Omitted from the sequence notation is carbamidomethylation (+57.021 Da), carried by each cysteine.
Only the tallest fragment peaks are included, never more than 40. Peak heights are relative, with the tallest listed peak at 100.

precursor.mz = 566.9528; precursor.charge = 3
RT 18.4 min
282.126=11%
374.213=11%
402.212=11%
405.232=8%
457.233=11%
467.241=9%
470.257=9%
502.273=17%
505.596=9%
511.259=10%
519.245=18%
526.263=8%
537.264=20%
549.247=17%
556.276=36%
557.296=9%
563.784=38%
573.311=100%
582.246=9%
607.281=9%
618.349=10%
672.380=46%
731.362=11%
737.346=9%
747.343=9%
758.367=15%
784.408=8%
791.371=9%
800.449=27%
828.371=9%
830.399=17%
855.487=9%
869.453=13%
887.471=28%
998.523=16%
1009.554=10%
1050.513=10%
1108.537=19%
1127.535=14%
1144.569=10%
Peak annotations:
573.311,y5
672.380,y6
563.784,y10-H2O^2
887.471,y8
537.264,b6-H2O
1108.537,b11-H2O
502.273,y4
1127.535,y10-NH3
869.453,y8-H2O
374.213,y3
1144.569,y10
Possible identities:
1) DALS[Dehydrated]SVQESQVAQQAR, 10%
2) DALSS[Dehydrated]VQESQVAQQAR, 10%
3) D[Dehydrated]ALSSVQESQVAQQAR, 10%
The doubt is over which residue is modified.

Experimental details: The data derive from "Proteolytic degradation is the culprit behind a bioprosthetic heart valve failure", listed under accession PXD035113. Derived from Homo sapiens. Leaflet tissue homogenised in T-PER with protease inhibitors, acetone precipitation, urea, DTT/iodoacetamide, trypsin digestion, C18 ZipTip desalting; nanoUHPLC C18 (Bruker Fifteen column), timsTOF Pro DDA-PASEF, positive mode. Cleaved with trypsin.